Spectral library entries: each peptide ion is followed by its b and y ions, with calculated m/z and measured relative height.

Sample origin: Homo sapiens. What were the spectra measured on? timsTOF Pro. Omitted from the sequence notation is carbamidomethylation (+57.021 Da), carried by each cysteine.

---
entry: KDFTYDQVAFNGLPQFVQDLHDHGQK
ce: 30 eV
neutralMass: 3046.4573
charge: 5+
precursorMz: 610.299
mz_array: [385.671,391.198,469.252,475.228,492.245,584.279,588.791,655.309,662.326,721.338,770.336,774.881,834.422,898.394,916.956,949.449,997.463,1068.500,1077.507,1176.576,1323.644]
intensity_array: [1000,485,742,818,470,606,424,455,515,621,515,879,576,348,606,682,470,523,841,409,515]
ann: ["b6++","b3","y4","y8++","b4","y5","y10++","b5","y11++","y6","b6","y13++","y7","b7","y16++","y8","b8","b9","y9","y10","y11"]

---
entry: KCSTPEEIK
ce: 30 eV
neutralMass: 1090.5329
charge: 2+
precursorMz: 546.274
mz_array: [289.133,477.213,615.335,703.308,803.415,832.351,963.445]
intensity_array: [633,477,555,1000,969,359,711]
ann: ["b2","b4","y5","b6","y7","b7","y8"]

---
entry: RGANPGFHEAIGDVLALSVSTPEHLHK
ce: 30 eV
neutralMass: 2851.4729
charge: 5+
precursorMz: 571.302
mz_array: [380.709,397.256,399.210,419.209,483.731,519.249,534.315,567.799,575.791,624.341,659.859,661.815,700.353,711.350,716.401,760.410,767.892,837.411,861.458,948.490,966.454,996.518,1037.491,1047.558,1134.590,1322.624]
intensity_array: [349,113,194,194,292,522,331,612,349,281,137,1000,119,397,185,242,618,260,143,436,233,84,188,349,242,30]
ann: ["y6++","y3","b4","b8++","b9++","b10++","y4","y10++","b11++","y11++","y12++","b13++","b7","b14++","y13++","y6","b15++","b8","y7","y8","b9","b20++","b10","y9","y10","b13"]